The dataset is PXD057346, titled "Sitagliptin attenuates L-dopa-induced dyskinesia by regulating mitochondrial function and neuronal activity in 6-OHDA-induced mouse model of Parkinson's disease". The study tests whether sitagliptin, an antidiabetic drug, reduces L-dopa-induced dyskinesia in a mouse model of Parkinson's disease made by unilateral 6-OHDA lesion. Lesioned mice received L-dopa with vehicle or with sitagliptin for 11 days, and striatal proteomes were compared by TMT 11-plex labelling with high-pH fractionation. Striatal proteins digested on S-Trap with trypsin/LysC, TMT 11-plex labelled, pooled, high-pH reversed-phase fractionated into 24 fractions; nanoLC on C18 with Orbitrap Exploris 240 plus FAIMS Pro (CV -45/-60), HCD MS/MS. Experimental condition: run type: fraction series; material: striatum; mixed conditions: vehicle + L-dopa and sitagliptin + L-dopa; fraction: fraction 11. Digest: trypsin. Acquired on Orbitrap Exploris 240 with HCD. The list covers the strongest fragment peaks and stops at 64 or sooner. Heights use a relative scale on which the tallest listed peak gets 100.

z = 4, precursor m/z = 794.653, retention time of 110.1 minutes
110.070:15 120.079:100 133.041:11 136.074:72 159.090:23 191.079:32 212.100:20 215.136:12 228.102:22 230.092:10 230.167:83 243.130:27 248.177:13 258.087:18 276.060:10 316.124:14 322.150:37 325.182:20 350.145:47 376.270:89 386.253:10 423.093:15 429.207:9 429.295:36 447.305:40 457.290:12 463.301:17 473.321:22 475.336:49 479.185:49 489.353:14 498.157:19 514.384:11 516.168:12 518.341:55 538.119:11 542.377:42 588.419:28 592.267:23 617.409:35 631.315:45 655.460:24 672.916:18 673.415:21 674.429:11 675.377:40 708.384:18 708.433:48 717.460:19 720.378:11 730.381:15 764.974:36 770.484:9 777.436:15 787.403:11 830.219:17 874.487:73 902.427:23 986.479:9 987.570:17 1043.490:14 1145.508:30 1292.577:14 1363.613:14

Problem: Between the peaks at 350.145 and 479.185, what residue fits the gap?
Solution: The separation is 129.040, consistent with glutamate (E) at residue mass 129.043.

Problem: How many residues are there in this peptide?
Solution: Peptide length = 22 residues.

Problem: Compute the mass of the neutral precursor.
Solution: 3174.583 Da; that is (m/z − 1.00728) times 4.

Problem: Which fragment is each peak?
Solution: [(376.27, "y1"), (230.17, "whole tag"), (874.49, "y6"), (136.07, "Imm-Y"), (518.34, "y3"), (479.19, "b3"), (708.43, "y9++"), (350.15, "b2"), (542.38, "internal IAK(+229.16)"), (447.31, "y2"), (322.15, "a2"), (429.30, "y2-H2O"), (764.97, "y10++"), (617.41, "y4"), (655.46, "internal LIAK(+229.16)"), (592.27, "b4"), (159.09, "Imm-W"), (673.42, "y8++ 13C"), (672.92, "y8++"), (987.57, "y7"), (423.09, "internal DC(+57.02)M(+15.99)"), (777.44, "y5"), (538.12, "internal DC(+57.02)M(+15.99)D"), (133.04, "Imm-C(cam)"), (429.21, "internal WEL")]

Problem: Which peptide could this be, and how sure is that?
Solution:
  YWELIYEDC(+57.02)M(+15.99)DLIAK(+229.16)LPC(+57.02)VAAK(+229.16), probability 99%

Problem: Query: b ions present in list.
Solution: b2, b3 and b4.

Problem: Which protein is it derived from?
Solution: Citrate synthase, mitochondrial (Cs, Q9CZU6), residues 194 to 215.